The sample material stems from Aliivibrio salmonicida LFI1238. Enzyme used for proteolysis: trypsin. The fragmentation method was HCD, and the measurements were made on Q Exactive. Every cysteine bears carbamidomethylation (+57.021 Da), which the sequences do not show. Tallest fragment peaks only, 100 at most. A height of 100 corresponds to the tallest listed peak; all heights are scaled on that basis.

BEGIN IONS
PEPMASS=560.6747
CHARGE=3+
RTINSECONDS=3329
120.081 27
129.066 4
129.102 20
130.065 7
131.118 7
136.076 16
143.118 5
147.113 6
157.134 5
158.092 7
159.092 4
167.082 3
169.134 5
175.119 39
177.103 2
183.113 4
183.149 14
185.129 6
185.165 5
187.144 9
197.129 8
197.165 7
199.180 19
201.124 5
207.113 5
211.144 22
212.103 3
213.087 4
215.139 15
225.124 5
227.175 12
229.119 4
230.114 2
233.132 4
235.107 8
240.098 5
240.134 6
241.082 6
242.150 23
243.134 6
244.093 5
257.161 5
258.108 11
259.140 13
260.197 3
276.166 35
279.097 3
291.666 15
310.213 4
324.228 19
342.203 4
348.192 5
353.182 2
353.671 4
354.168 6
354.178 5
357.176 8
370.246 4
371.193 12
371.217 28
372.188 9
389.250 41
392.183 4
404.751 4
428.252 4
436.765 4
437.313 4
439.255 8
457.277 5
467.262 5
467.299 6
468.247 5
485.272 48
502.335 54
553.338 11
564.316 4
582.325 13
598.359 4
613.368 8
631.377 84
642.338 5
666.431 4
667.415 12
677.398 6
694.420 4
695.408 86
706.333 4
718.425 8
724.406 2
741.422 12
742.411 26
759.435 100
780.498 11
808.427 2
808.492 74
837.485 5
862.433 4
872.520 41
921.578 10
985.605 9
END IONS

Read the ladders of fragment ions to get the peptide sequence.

With a charge of 3+, the precursor at m/z 560.6747 amounts to 1679.002 Da as a neutral molecule.

The y-ion series, read from the C-terminus, with a start of 19.018 (water plus a proton):
y1 175.119: +156.101 = R
y2 276.166: +101.047 = T
y3 389.250: +113.084 = L/I
y4 502.335: +113.085 = L/I
y5 631.377: +129.042 = E
y6 759.435: +128.058 = Q
y7 872.520: +113.085 = L/I
y8 985.605: +113.085 = L/I
Interval from the last y ion to the full peptide (MH+): 694.40 = an open gap

b series, read from the N-terminus, beginning at a proton (1.007):
b2 257.161: +256.154 = possibly K + Q (order not shown)
b3 372.188: +115.027 = D
b4 485.272: +113.084 = L/I
b5 582.325: +97.053 = P
b6 695.408: +113.083 = L/I
b7 808.492: +113.084 = L/I
b8 921.578: +113.086 = L/I

Partial sequence: [gap 256.154]DLPLLLQELLTR. Any L could be I.

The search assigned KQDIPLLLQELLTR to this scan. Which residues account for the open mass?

256.154 Da is KQ, whose residues add up to 256.154.
Calculated mass 1678.998 Da; observed 1679.002 Da.

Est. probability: 0.99
Peak annotations:
120.081	b(2)-H2O 2+
158.092	y(1)-NH3
175.119	y(1)
183.149	int. IP-CO
187.144	int. LT-CO
197.129	int. LT-H2O
199.180	int. LL-CO
201.124	int. DI-CO
211.144	int. IP
215.139	int. LT
225.124	int. EL-H2O
227.175	int. LL
229.119	int. DI
230.114	int. QE-CO
240.098	int. QE-H2O
240.134	b(2)-NH3
242.150	int. LQ
243.134	int. EL
244.093	int. QD
257.161	b(2)
258.108	int. QE
259.140	y(2)-NH3
276.166	y(2)
291.666	b(5) 2+
324.228	int. IPL
353.182	int. LQE-H2O
354.178	b(3)-H2O
357.176	int. QDI
371.193	int. LQE
371.217	y(6)-H2O 2+
372.188	b(3)
389.250	y(3)
404.751	b(7) 2+
428.252	y(7)-NH3 2+
436.765	y(7) 2+
437.313	int. IPLL
439.255	int. DIPL
457.277	a(4)
467.262	b(4)-H2O
468.247	b(4)-NH3
485.272	b(4)
502.335	y(4)
564.316	b(5)-H2O
582.325	b(5)
613.368	y(5)-H2O
631.377	y(5)
667.415	a(6)
677.398	b(6)-H2O
694.420	b(12)-NH3 2+
695.408	b(6)
741.422	y(6)-H2O
742.411	y(6)-NH3
759.435	y(6)
780.498	a(7)
808.492	b(7)
872.520	y(7)
921.578	b(8)
985.605	y(8)